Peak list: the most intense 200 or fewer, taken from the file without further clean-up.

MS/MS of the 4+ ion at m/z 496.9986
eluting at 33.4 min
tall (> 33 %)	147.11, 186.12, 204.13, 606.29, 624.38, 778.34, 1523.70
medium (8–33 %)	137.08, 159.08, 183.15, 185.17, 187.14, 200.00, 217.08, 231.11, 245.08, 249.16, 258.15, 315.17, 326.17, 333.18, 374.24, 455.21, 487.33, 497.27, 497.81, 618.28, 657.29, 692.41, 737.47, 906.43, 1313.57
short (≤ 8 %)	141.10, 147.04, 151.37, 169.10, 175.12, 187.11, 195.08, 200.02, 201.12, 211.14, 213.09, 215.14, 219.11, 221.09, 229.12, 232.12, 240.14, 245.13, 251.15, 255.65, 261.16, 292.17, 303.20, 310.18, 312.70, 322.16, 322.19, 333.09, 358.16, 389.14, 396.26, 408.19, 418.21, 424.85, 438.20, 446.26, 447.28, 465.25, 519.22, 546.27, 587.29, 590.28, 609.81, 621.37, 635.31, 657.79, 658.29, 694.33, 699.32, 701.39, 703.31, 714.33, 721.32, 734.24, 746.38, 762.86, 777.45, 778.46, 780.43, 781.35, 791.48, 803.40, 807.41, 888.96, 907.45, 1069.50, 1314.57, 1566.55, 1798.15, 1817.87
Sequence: IYGKPIDEYKGN[+0.9840]C[+57.0215]IEGK
Confidence: firm
Molecular formula: C88H137N21O29S
Mass error: +2.1 ppm
Matched intensity: 48%
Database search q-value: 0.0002
Residues whose order the peaks leave open: I1-K4, P5-I6, D7-E8
Fragment matches: 1523.70 (y13), 778.34 (y7), 186.12 (y2-H2O), 204.13 (y2), 147.11 (y1), 606.29 (y5), 906.43 (y8), 315.17 (y3-H2O), 249.16 (a2), 657.29 (y11²⁺), 326.17 (PID internal), 455.21 (PIDE internal), 1313.57 (y11), 333.18 (y3), 618.28 (PIDEY internal), 1069.50 (y9), 333.09 (GN[+0.9840]C[+57.0215] internal), 187.11 (y2-NH3), 703.31 (y6-H2O), 657.79 (y11²⁺ 13C), 721.32 (y6), 446.26 (y4), 358.16 (IDE internal), 1314.57 (y11 13C), 658.29 (y11²⁺ 13C2)

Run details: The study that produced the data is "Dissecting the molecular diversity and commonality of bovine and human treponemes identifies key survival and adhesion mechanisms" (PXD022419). Experimental condition: organism: Treponema phagedenis; material: cell pellet. The sample was digested using trypsin. Measured on Q Exactive.